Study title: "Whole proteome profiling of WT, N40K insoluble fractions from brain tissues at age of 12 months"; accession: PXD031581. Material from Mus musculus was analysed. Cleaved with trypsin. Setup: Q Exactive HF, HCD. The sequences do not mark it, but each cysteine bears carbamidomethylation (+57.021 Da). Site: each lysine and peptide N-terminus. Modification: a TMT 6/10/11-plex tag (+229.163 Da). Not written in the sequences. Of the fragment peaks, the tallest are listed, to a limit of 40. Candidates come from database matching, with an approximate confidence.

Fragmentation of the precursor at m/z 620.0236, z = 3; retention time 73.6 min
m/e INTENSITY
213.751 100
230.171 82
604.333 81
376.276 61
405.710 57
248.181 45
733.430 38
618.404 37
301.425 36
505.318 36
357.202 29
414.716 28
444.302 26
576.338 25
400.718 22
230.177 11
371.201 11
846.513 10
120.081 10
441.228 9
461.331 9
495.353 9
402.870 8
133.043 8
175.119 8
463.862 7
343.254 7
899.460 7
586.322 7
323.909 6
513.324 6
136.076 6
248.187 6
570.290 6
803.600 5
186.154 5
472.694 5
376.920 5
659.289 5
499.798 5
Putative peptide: ITCHSALLDLEK, 0.99
Modified residues: only the fixed ones
Formula: C76[13C]8H142N18[15N]2O24S
Calculated mass: 1857.0436 Da
Precursor mass error: +2.9 ppm
Cleavages seen: 11 of 11
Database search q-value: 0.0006
Neutral mass: 1857.049 Da
Residues whose order the peaks leave open: none
Peaks accounted for:
mz,ion
230.171,whole tag
604.333,b3
376.276,y1
405.710,b5-18^2
733.430,y4
618.404,y3
505.318,y2
414.716,b5^2
444.302,b2
576.338,a3
371.201,b4^2
846.513,y5
441.228,b6-18^2
133.043,imm. C(cam)
343.254,b1
899.460,b6
586.322,b3-18